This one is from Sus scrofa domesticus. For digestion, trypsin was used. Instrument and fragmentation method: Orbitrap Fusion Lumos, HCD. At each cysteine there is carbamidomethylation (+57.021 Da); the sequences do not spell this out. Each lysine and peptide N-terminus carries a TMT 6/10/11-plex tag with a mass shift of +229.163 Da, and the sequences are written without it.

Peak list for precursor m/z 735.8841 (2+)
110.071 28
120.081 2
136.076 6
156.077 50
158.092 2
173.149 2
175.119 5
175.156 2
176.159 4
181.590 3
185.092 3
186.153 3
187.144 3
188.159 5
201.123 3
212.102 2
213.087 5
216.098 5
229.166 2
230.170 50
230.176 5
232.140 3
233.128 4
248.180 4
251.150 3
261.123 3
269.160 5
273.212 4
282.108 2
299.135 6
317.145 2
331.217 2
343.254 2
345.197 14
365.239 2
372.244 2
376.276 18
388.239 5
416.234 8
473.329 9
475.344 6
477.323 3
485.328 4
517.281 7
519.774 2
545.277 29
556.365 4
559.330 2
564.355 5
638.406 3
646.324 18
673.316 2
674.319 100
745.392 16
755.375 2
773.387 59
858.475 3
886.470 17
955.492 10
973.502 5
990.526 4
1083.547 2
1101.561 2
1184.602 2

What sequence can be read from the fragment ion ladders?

Charge 2+ and m/z 735.8841 put the neutral mass of the precursor at 1469.754 Da.

Reading the b ions from the N-terminus, with a proton (1.007) as the start:
b1 345.197: +344.190 = D with the terminal +229.16
b2 416.234: +71.037 = A
b3 545.277: +129.043 = E
b4 674.319: +129.042 = E
b5 773.387: +99.068 = V
b6 886.470: +113.083 = L/I
b7 973.502: +87.032 = S
b8 1101.561: +128.059 = Q
Last b ion to whole peptide (MH+, less water): 351.19 = residues left unassigned

Combined: DAEEVLSQ[gap 351.19]. These steps give only the mass of each gap. L = Leu or Ile.

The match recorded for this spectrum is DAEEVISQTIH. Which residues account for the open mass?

Gap 351.19 -> TIH (351.191)
The whole peptide comes to 1469.756 Da, against 1469.754 measured.

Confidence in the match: 99%
Assignments:
110.071	Imm-H
156.077	y1
201.123	internal-IS
216.098	internal-SQ
230.170	tag ion
251.150	y2-H2O
269.160	y2
299.135	internal-SQT-H2O
317.145	internal-SQT
345.197	b1
388.239	a2
416.234	b2
517.281	a3
545.277	b3
646.324	a4
674.319	b4
745.392	a5
755.375	b5-H2O
773.387	b5
858.475	a6
886.470	b6
955.492	b7-H2O
973.502	b7
1083.547	b8-H2O
1101.561	b8
1184.602	b9-H2O